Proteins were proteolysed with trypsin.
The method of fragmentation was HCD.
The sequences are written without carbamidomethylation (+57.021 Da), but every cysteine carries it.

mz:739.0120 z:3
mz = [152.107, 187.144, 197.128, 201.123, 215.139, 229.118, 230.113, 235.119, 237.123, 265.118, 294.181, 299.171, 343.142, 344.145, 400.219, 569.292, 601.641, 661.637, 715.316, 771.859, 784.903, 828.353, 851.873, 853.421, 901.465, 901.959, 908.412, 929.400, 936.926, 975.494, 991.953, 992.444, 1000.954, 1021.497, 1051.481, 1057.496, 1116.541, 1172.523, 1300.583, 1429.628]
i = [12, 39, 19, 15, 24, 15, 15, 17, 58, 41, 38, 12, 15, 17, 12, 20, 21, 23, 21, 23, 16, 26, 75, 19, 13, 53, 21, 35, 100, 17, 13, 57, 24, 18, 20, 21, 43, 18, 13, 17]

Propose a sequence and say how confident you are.
LTQGICLEQN[Deamidated]KTSSCAEFK
Chance of being right: 85%
Other candidates: other 15%

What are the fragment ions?
| m/z | ion |
|---|---|
| 187.14 | a2 |
| 197.13 | b2-H2O |
| 215.14 | b2 |
| 230.11 | int. TQ |
| 294.18 | y2 |
| 299.17 | int. QGI |
| 400.22 | b4 |
| 715.32 | y12++ |
| 771.86 | y13++ |
| 828.35 | y7 |
| 851.87 | y14++ |
| 908.41 | y15++ |
| 929.40 | y8 |
| 936.93 | y16++ |
| 991.95 | y17-H2O++ |
| 992.44 | y17-NH3++ |
| 1000.95 | y17++ |
| 1051.48 | y18++ |
| 1057.50 | y9 |
| 1172.52 | y10 |
| 1300.58 | y11 |
| 1429.63 | y12 |

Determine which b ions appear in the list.
b2 and b4.

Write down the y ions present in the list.
y2, y7, y8, y9, y10, y11, y12, y13, y14, y15, y16, y17 and y18.